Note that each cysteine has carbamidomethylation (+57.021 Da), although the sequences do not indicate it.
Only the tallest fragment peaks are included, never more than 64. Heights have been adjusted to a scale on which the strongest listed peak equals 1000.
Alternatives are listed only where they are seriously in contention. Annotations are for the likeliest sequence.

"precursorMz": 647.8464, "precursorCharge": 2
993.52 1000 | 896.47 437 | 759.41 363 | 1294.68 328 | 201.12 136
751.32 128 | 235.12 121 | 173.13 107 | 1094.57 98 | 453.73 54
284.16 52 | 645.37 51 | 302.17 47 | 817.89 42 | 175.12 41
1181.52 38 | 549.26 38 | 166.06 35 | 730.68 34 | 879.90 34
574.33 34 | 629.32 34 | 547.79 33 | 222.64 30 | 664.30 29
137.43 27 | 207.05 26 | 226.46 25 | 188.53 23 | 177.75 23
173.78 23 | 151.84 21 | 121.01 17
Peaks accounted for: {"a2": 173.13, "y1": 175.12, "b2": 201.12, "internal PH": 235.12, "b3-H2O": 284.16, "b3": 302.17, "y10++": 547.79, "y5": 574.33, "y6": 645.37, "y7": 759.41, "y8": 896.47, "y9": 993.52, "y10": 1094.57, "precursor": 1294.68}
Potential peptides: {"TVTPHNAVNVSR": "99%"}
Formula: C54H91N19O18
Theoretical neutral mass: 1293.6789 Da
Mass error: -0.5 ppm
Matched intensity: 81%
Cleavages seen: 7 of 11
Protein's organism: Trichoplusia ni
Precursor neutral mass: 1293.678 Da
Residues the ladder does not order: T1-V2, V8-S11

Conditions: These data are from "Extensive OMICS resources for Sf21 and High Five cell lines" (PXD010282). Species in the dataset: Spodoptera frugiperda and Trichoplusia ni. Recorded for this sample: strain: High Five; material: cells; extract: tryptic peptides, high pH reversed-phase prefractionated; method: MaxQuant Andromeda peak list, HCD FTMS. The peptides come from proteins digested with trypsin. The peak lists were processed by MaxQuant, which moves fragments of known charge to their 1+ m/z.